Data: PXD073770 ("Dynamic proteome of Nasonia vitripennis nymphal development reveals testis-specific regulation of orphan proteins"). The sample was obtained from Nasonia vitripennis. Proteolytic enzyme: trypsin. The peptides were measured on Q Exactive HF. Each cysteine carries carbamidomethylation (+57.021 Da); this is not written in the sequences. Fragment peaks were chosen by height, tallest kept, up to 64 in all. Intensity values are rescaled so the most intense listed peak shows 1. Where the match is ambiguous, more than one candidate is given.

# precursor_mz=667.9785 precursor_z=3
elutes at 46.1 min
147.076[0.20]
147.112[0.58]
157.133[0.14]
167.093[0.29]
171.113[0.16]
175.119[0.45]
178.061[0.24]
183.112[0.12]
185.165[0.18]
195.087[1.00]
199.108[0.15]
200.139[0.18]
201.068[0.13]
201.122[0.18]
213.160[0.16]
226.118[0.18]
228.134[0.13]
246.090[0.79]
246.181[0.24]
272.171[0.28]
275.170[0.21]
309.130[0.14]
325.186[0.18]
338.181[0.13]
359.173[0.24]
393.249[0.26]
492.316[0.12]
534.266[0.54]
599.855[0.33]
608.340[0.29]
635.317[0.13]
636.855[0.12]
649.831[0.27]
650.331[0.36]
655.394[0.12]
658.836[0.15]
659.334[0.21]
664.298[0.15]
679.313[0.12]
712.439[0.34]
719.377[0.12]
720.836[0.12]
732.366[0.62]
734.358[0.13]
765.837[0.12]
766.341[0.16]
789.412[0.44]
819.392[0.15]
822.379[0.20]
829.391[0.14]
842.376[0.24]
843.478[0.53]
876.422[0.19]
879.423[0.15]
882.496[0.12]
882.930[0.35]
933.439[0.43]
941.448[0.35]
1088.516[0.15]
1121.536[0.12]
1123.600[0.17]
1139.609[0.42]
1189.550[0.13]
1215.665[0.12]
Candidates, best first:
* MNIIGHM(ox)QQGGSPTPFDR (prob. 0.99)
Calculated mass: 2000.9197 Da
Explained intensity: 28%
Bond coverage: 12 of 17
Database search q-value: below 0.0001
Annotated peaks:
mz,ion
175.119,y1
246.090,b2
359.173,b3
534.266,y4
635.317,y5
732.366,y6
765.837,y14++
766.341,y14++ isotope
819.392,y7
822.379,y15++
876.422,y8
933.439,y9
941.448,b8
1189.550,y11